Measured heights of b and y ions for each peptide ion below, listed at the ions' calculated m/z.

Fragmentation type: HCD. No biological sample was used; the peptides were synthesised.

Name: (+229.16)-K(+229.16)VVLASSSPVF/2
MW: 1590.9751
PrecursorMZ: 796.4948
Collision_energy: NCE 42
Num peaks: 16
166.086 11 y(1)
265.155 18 y(2)
362.207 12 y(3)
449.239 3 y(4)
485.347 100 b(5)^2
528.863 66 b(6)^2
572.379 24 b(7)^2
587.428 87 b(1)
615.895 5 b(8)^2
686.497 50 b(2)
785.565 57 b(3)
898.649 39 b(4)
969.686 24 b(5)
1056.718 12 b(6)
1143.750 5 b(7)
1230.782 1 b(8)

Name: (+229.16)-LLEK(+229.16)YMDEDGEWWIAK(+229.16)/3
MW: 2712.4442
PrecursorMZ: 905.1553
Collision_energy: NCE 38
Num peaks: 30
343.254 30 b(1)
376.276 57 y(1)
447.313 100 y(2)
456.338 13 b(2)
471.823 13 b(4)^2
553.355 14 b(5)^2
560.397 59 y(3)
585.381 15 b(3)
618.875 9 b(6)^2
676.388 52 b(7)^2
740.910 8 b(8)^2
746.476 31 y(4)
798.423 40 b(9)^2
826.934 12 b(10)^2
891.455 49 b(11)^2
932.556 11 y(5)
942.639 3 b(4)
984.495 16 b(12)^2
1061.598 1 y(6)
1065.042 2 y(13)^2
1077.535 6 b(13)^2
1105.702 2 b(5)
1118.620 11 y(7)
1129.564 2 y(14)^2
1186.106 2 y(15)^2
1233.646 3 y(8)
1351.770 2 b(7)
1362.689 4 y(9)
1477.716 1 y(10)
1595.839 1 b(9)

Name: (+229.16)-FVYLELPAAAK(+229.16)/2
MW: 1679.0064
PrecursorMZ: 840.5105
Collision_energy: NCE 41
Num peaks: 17
376.276 40 y(1)
377.239 100 b(1)
447.313 25 y(2)
476.307 74 b(2)
518.350 20 y(3)
589.387 9 y(4)
639.370 63 b(3)
686.440 74 y(5)
752.454 34 b(4)
799.524 12 y(6)
881.497 52 b(5)
928.567 6 y(7)
994.581 11 b(6)
1041.651 3 y(8)
1162.671 1 b(8)
1204.714 3 y(9)
1304.745 1 b(10)

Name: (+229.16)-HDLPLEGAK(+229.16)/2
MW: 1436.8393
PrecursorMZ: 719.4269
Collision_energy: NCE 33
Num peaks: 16
367.229 30 b(1)
376.276 18 y(1)
447.313 5 y(2)
482.256 100 b(2)
504.334 34 y(3)
595.340 67 b(3)
633.377 14 y(4)
692.393 4 b(4)
746.461 5 y(5)
805.477 7 b(5)
843.514 89 y(6)
934.520 15 b(6)
956.598 40 y(7)
991.541 3 b(7)
1062.578 5 b(8)
1071.625 25 y(8)

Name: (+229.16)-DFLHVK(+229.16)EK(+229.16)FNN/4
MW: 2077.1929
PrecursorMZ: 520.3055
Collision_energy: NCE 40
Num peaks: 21
133.061 6 y(1)
247.104 2 y(2)
345.197 43 b(1)
371.708 37 b(4)^2
400.250 11 b(6)^3
421.242 5 b(5)^2
443.264 10 b(7)^3
491.957 3 y(8)^3
492.266 71 b(2)
562.350 12 b(8)^3
599.871 3 b(6)^2
605.350 100 b(3)
619.369 26 y(6)^2
649.387 5 b(10)^3
664.392 3 b(7)^2
668.903 19 y(7)^2
737.433 5 y(8)^2
742.409 9 b(4)
751.430 4 y(4)
841.477 1 b(5)
880.473 4 y(5)

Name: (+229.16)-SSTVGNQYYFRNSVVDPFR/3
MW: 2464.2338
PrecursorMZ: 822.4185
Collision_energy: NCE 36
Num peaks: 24
175.119 23 y(1)
317.202 4 b(1)
322.187 2 y(2)
404.234 2 b(2)
419.240 100 y(3)
505.282 5 b(3)
534.267 2 y(4)
604.350 6 b(4)
661.372 4 b(5)
766.888 2 b(11)^2
775.415 5 b(6)
819.436 2 y(7)
823.910 1 b(12)^2
867.426 4 b(13)^2
903.473 9 b(7)
916.960 5 b(14)^2
933.479 2 y(8)
966.494 5 b(15)^2
980.987 1 y(16)^2
1024.008 57 b(16)^2
1066.537 4 b(8)
1072.534 2 b(17)^2
1146.068 2 b(18)^2
1229.600 2 b(9)

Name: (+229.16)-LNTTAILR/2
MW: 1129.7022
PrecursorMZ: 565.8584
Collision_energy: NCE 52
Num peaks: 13
175.119 100 y(1)
287.190 1 y(5)^2
288.203 11 y(2)
343.254 32 b(1)
401.287 3 y(3)
457.297 25 b(2)
472.324 5 y(4)
558.345 21 b(3)
573.372 4 y(5)
659.393 29 b(4)
674.420 3 y(6)
730.430 14 b(5)
788.462 2 y(7)

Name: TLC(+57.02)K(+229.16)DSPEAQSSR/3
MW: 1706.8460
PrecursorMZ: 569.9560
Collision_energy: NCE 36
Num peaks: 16
175.119 17 y(1)
215.139 15 b(2)
262.151 3 y(2)
349.183 7 y(3)
387.691 24 y(7)^2
477.242 10 y(4)
548.279 43 y(5)
667.349 22 y(10)^2
677.321 24 y(6)
747.364 65 y(11)^2
774.374 100 y(7)
803.906 2 y(12)^2
847.455 11 b(5)
861.406 23 y(8)
934.487 10 b(6)
976.433 13 y(9)

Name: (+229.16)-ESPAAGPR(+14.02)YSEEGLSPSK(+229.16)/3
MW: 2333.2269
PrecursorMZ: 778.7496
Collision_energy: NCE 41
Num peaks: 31
280.684 9 y(3)^2
359.213 82 b(1)
376.276 51 y(1)
446.245 59 b(2)
463.308 24 y(2)
505.285 7 b(8)^2
543.298 2 b(3)
560.361 100 y(3)
614.335 42 b(4)
630.333 2 b(10)^2
647.393 55 y(4)
685.372 41 b(5)
694.854 9 b(11)^2
742.393 49 b(6)
759.375 10 b(12)^2
760.477 6 y(5)
787.886 9 b(13)^2
817.498 21 y(6)
839.446 4 b(7)
844.428 8 b(14)^2
887.944 8 b(15)^2
945.002 10 y(16)^2
946.541 11 y(7)
979.987 3 b(17)^2
988.518 11 y(17)^2
1075.583 5 y(8)
1162.615 7 y(9)
1325.679 6 y(10)
1388.701 4 b(11)
1517.743 3 b(12)
1574.765 2 b(13)

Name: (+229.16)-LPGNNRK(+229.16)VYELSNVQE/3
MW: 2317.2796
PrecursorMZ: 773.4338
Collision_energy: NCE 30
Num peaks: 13
148.060 7 y(1)
276.119 32 y(2)
343.254 59 b(1)
375.187 5 y(3)
441.261 5 b(6)^2
611.371 5 b(4)
725.414 9 b(5)
815.477 20 b(10)^2
872.020 7 b(11)^2
915.536 20 b(12)^2
972.557 100 b(13)^2
988.524 43 y(15)^2
1022.091 59 b(14)^2

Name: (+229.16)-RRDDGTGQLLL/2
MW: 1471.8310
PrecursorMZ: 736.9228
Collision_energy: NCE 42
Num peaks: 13
132.102 4 y(1)
245.186 14 y(2)
386.271 12 b(1)
415.228 3 b(5)^2
494.262 43 b(7)^2
542.372 11 b(2)
544.291 74 y(10)^2
558.291 100 b(8)^2
614.833 15 b(9)^2
671.375 9 b(10)^2
772.426 6 b(4)
987.517 6 b(7)
1115.575 4 b(8)

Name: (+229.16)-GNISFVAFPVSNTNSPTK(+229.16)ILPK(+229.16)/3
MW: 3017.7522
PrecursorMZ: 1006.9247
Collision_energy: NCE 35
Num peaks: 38
287.192 7 b(1)
376.276 23 y(1)
401.235 24 b(2)
473.328 100 y(2)
514.319 26 b(3)
528.881 5 y(5)^2
586.413 26 y(3)
601.351 33 b(4)
627.931 27 y(7)^2
671.447 19 y(8)^2
699.497 12 y(4)
728.469 9 y(9)^2
748.419 56 b(5)
778.992 7 y(10)^2
836.014 3 y(11)^2
847.488 58 b(6)
879.530 12 y(12)^2
918.525 91 b(7)
977.591 26 y(14)^2
1051.125 8 y(15)^2
1056.755 5 y(5)
1065.593 71 b(8)
1086.643 9 y(16)^2
1157.802 2 y(6)
1160.639 10 b(18)^2
1217.181 8 b(19)^2
1253.228 3 y(19)^2
1254.855 17 y(7)
1261.714 8 b(10)
1273.723 10 b(20)^2
1341.887 6 y(8)
1348.746 2 b(11)
1455.930 6 y(9)
1671.021 2 y(11)
1677.880 2 b(14)
1758.053 5 y(12)
1764.912 2 b(15)
1954.174 7 y(14)